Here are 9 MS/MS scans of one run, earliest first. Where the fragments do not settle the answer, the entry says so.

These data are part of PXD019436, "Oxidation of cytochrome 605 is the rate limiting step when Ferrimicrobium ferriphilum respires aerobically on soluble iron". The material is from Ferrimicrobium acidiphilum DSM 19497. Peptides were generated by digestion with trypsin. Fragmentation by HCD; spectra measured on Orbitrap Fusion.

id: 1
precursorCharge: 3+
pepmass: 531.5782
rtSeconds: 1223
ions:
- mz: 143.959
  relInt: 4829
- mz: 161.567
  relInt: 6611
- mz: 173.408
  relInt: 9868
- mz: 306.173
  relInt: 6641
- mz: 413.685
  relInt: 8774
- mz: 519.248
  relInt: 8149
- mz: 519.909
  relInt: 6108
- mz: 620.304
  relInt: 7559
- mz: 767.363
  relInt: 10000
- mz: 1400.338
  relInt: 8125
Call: AHDHHDIFTTAGDR
Estimated probability: 0.60
Fragment annotation: 413.685 (b7++) | 519.248 (y5) | 620.304 (y6) | 767.363 (y7)

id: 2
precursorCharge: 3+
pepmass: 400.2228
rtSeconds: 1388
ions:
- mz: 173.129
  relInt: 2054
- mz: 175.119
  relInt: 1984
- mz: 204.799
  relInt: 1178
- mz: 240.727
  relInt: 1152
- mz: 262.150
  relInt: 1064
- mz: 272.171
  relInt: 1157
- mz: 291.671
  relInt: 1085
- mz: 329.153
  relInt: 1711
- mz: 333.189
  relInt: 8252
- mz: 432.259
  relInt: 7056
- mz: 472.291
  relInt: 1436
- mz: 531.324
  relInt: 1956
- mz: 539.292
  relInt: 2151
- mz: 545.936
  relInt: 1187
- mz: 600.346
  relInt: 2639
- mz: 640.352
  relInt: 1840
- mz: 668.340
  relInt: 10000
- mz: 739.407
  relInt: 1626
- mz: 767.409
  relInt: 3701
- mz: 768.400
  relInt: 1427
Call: GDRPLEVVASR
Estimated probability: 0.99
Fragment annotation: 175.119 (y1) | 262.150 (y2) | 329.153 (b3) | 333.189 (y3) | 432.259 (y4) | 531.324 (y5) | 539.292 (b5) | 668.340 (b6) | 739.407 (a7) | 767.409 (b7)

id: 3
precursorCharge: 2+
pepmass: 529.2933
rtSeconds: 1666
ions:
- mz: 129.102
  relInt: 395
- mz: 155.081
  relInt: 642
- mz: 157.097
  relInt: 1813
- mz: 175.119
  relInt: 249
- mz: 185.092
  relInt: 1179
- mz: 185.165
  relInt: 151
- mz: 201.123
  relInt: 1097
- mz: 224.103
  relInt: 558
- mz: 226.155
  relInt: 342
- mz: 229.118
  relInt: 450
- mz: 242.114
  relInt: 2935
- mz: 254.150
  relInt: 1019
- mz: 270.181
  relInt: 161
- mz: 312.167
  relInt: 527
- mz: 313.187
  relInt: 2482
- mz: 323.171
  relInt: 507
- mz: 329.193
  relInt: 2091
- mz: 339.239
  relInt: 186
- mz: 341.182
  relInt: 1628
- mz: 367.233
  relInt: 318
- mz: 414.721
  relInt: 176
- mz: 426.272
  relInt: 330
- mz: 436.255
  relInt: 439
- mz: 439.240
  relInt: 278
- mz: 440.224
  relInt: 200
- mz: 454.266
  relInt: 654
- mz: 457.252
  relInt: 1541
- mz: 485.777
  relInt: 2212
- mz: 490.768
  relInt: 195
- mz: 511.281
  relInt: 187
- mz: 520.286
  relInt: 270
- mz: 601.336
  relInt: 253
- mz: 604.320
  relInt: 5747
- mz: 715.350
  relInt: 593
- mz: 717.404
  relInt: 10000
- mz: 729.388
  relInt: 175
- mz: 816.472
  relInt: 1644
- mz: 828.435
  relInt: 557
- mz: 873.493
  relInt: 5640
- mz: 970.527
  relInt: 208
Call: SPGVLFQPGR
Estimated probability: 0.99
Fragment annotation: 155.081 (int(PG)) | 157.097 (a2) | 175.119 (y1) | 185.092 (b2) | 224.103 (b3-H2O) | 242.114 (b3) | 254.150 (int(PGV)) | 270.181 (int(GVL)) | 312.167 (y3-NH3) | 313.187 (a4) | 323.171 (b4-H2O) | 329.193 (y3) | 341.182 (b4) | 367.233 (int(PGVL)) | 426.272 (a5) | 436.255 (b5-H2O) | 439.240 (y4-H2O) | 440.224 (y4-NH3) | 454.266 (b5) | 457.252 (y4) | 485.777 (y9++) | 520.286 (p-H2O++) | 601.336 (b6) | 604.320 (y5) | 717.404 (y6) | 729.388 (b7) | 816.472 (y7) | 873.493 (y8)

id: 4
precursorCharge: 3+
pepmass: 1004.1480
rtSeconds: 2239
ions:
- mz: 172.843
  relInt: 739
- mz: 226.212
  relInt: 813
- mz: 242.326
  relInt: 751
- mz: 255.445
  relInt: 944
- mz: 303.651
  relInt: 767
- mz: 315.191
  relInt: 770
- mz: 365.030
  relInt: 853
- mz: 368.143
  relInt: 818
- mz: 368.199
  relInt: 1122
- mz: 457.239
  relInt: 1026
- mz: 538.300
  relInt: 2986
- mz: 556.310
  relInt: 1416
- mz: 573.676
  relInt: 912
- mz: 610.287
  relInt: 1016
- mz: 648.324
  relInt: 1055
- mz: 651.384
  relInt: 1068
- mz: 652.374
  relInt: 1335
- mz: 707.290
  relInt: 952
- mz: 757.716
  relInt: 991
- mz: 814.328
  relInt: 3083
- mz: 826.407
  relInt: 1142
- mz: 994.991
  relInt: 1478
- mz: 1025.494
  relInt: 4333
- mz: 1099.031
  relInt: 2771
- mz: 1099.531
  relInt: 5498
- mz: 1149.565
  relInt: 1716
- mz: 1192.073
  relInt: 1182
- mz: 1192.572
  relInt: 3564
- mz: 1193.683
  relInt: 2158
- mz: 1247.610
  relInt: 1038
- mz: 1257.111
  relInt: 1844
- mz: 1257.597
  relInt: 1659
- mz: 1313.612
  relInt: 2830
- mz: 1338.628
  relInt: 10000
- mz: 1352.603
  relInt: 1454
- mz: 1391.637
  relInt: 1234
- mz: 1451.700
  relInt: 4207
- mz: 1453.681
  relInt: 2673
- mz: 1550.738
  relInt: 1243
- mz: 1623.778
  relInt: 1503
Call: EVGVNESVFPLWAGDDPDRNVGAANPER
Estimated probability: 0.90
Fragment annotation: 610.287 (b6-H2O) | 648.324 (y12++) | 1025.494 (y19++) | 1099.031 (y20++) | 1099.531 (b20++) | 1192.073 (y22++) | 1247.610 (y23-H2O++) | 1313.612 (y24++) | 1391.637 (y26++)

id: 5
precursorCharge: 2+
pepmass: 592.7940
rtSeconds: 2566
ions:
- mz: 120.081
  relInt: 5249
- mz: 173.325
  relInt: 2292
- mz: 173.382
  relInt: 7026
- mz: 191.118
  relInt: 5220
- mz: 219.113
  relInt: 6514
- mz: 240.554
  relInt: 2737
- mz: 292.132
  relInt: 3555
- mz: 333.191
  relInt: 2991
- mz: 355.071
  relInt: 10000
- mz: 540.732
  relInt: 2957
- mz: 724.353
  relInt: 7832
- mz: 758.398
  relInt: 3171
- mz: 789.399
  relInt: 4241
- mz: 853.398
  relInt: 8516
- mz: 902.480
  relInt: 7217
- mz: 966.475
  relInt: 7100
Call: FALEMM(ox)LTGR
Estimated probability: 0.50
Could also be: FALEM(ox)MLTGR (0.40)
Same sequence; the site is what is uncertain.
Fragment annotation, taking the likeliest candidate: 120.081 (F immonium) | 191.118 (a2) | 219.113 (b2) | 333.191 (y3) | 724.353 (y6) | 789.399 (y7-CH4SO) | 853.398 (y7) | 902.480 (y8-CH4SO) | 966.475 (y8)

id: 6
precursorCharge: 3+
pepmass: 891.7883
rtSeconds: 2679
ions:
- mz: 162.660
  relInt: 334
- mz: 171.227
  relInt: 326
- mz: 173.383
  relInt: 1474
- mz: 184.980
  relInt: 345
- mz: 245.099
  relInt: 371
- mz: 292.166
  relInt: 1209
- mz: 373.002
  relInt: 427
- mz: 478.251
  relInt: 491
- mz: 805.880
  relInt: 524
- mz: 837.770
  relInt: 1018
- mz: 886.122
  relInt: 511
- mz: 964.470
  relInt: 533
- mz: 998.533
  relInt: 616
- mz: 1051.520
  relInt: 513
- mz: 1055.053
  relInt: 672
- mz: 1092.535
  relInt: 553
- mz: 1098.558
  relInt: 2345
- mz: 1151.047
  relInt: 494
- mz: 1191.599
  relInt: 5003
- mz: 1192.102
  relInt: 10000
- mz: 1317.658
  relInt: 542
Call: YKWSNGESVTSRDVIFWMNLLK
Estimated probability: 0.60
Fragment annotation: 292.166 (b2) | 478.251 (b3) | 886.122 (p-NH3+++) | 1055.053 (y18++) | 1098.558 (y19++) | 1151.047 (b19++) | 1191.599 (y20++) | 1192.102 (y20++ iso1)

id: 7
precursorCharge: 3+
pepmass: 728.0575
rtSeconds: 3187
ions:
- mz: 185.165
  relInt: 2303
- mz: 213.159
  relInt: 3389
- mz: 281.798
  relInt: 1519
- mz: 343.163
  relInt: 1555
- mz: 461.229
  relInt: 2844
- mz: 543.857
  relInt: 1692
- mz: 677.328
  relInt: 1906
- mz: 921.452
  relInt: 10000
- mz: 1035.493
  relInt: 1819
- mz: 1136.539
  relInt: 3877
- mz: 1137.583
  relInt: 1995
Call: LVLPISYFITNPFENWTK
Estimated probability: 0.90
Fragment annotation: 185.165 (a2) | 213.159 (b2) | 461.229 (y7++) | 677.328 (y5) | 921.452 (y7) | 1035.493 (y8) | 1136.539 (y9)

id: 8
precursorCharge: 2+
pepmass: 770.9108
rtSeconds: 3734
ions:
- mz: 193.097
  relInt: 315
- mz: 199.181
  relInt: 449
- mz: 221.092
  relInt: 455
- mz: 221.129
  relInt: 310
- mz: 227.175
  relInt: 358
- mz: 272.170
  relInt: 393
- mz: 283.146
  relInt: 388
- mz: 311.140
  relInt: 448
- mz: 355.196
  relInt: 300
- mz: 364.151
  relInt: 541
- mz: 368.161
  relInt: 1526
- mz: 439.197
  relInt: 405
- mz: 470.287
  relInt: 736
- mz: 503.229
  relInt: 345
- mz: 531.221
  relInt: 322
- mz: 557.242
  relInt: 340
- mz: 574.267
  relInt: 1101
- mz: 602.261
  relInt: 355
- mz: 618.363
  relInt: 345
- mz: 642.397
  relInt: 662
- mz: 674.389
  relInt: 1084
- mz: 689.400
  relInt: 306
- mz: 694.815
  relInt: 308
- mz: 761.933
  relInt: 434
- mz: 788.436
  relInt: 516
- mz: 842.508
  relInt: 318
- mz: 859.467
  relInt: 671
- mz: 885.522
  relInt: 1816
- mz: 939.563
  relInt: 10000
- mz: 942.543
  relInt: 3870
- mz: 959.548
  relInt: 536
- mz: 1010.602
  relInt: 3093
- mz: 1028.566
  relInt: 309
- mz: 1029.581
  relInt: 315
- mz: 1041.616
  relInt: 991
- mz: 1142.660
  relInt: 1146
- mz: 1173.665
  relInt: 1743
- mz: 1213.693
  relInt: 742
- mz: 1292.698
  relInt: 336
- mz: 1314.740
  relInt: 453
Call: GYFYAPTVITGVPR
Estimated probability: 0.99
Fragment annotation: 193.097 (a2) | 221.092 (b2) | 272.170 (y2) | 283.146 (int(YF-CO)) | 311.140 (int(YF)) | 355.196 (int(TGVP)) | 368.161 (b3) | 470.287 (y9++) | 503.229 (a4) | 531.221 (b4) | 574.267 (a5) | 602.261 (b5) | 642.397 (y6) | 842.508 (y8) | 939.563 (y9) | 1010.602 (y10) | 1173.665 (y11)
Probably co-isolated: TFDFAVANPPFSVK/2 at m/z 770.40, with 364.151 (b3) | 674.389 (y6) | 788.436 (y7) | 859.467 (y8)

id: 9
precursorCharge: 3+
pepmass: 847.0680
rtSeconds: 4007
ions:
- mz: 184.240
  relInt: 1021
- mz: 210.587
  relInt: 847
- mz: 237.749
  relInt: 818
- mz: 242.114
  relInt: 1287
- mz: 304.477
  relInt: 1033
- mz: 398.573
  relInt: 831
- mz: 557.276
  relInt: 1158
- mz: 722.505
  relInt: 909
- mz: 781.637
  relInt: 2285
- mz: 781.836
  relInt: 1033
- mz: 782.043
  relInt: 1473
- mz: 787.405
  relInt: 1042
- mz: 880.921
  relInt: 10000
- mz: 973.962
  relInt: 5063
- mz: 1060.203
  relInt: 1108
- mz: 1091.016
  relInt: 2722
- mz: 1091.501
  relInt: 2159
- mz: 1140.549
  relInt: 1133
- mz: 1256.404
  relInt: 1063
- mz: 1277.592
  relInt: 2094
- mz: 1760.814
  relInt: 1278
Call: GTTVSFWPDASIFDEVEFQAHR
Estimated probability: 0.60
Fragment annotation: 242.114 (b3-H2O) | 880.921 (y15++) | 973.962 (y16++) | 1091.016 (y18++) | 1140.549 (y19++) | 1277.592 (y10) | 1760.814 (y15)